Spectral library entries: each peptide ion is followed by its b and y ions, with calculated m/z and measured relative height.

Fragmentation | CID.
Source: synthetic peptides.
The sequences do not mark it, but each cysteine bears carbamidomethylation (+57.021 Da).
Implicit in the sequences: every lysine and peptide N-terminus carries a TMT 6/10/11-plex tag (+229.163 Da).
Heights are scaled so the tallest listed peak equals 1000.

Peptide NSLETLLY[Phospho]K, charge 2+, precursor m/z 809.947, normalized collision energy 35
• 344.2131, 150 <b1>
• 376.2757, 720 <y1>
• 431.2452, 170 <b2>
• 473.7643, 960 <y5++>
• 538.2855, 30 <y6++>
• 544.3292, 230 <b3>
• 594.8276, 10 <y7++>
• 619.3054, 340 <y2>
• 638.3436, 60 <y8++>
• 673.3718, 450 <b4>
• 732.3895, 1000 <y3>
• 774.4195, 370 <b5>
• 845.4735, 310 <y4>
• 887.5035, 440 <b6>
• 946.5212, 480 <y5>
• 1000.5876, 280 <b7>
• 1075.5638, 150 <y6>
• 1188.6478, 120 <y7>
• 1243.6173, 300 <b8>
• 1275.6799, 220 <y8>

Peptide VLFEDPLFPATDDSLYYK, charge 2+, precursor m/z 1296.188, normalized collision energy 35
• 376.2757, 20 <y1>
• 442.3227, 70 <b2>
• 539.3391, 60 <y2>
• 589.3911, 70 <b3>
• 702.4024, 70 <y3>
• 718.4337, 140 <b4>
• 815.4865, 40 <y4>
• 833.4606, 1000 <b5>
• 902.5185, 200 <y5>
• 930.5134, 30 <b6>
• 1017.5454, 140 <y6>
• 1043.5974, 140 <b7>
• 1132.5724, 40 <y7>
• 1190.6659, 360 <b8>
• 1233.6200, 50 <y8>
• 1304.6571, 10 <y9>
• 1358.7557, 20 <b10>
• 1401.7100, 610 <y10>
• 1548.7783, 120 <y11>
• 1574.8303, 50 <b12>
• 1661.8624, 20 <y12>
• 1689.8573, 80 <b13>
• 1758.9152, 750 <y13>
• 1873.9421, 70 <y14>
• 1889.9734, 10 <b15>

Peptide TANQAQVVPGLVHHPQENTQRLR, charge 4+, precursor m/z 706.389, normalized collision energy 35
• 402.2550, 37 <b2>
• 472.5799, 37 <y11+++>
• 516.2979, 56 <b3>
• 571.3073, 19 <y9++>
• 594.6555, 574 <y15+++>
• 627.6782, 148 <y16+++>
• 639.8367, 19 <y10++>
• 644.3565, 148 <b4>
• 660.7010, 37 <y17+++>
• 679.3674, 56 <b17+++>
• 715.3936, 74 <b5>
• 757.9004, 37 <y12++>
• 814.4424, 19 <y13++>
• 843.4522, 241 <b6>
• 891.4796, 1000 <y15++>
• 941.0137, 296 <y16++>
• 942.5206, 185 <b7>
• 990.5479, 204 <y17++>
• 1041.5890, 93 <b8>
• 1054.5773, 130 <y18++>

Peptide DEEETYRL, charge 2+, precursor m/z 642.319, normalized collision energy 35
• 288.2030, 30 <y2>
• 345.1971, 300 <b1>
• 405.7032, 20 <y6++>
• 451.2664, 60 <y3>
• 474.2397, 270 <b2>
• 552.3140, 660 <y4>
• 576.7722, 1000 <b7++>
• 603.2823, 560 <b3>
• 681.3566, 320 <y5>
• 732.3250, 800 <b4>
• 810.3992, 220 <y6>
• 833.3726, 430 <b5>
• 939.4418, 310 <y7>
• 996.4359, 200 <b6>

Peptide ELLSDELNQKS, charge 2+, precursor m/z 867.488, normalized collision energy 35
• 359.2128, 270 <b1>
• 463.3078, 130 <y2>
• 472.2969, 310 <b2>
• 474.2716, 20 <y6++>
• 575.3011, 10 <y8++>
• 585.3809, 290 <b3>
• 591.3663, 90 <y3>
• 672.4130, 140 <b4>
• 688.3851, 50 <y10++>
• 705.4092, 200 <y4>
• 787.4399, 800 <b5>
• 814.9666, 1000 <b10++>
• 818.4933, 240 <y5>
• 916.4825, 220 <b6>
• 947.5359, 590 <y6>
• 1029.5665, 140 <b7>
• 1062.5629, 150 <y7>
• 1143.6095, 80 <b8>
• 1149.5948, 410 <y8>
• 1262.6790, 180 <y9>
• 1271.6681, 90 <b9>
• 1375.7631, 140 <y10>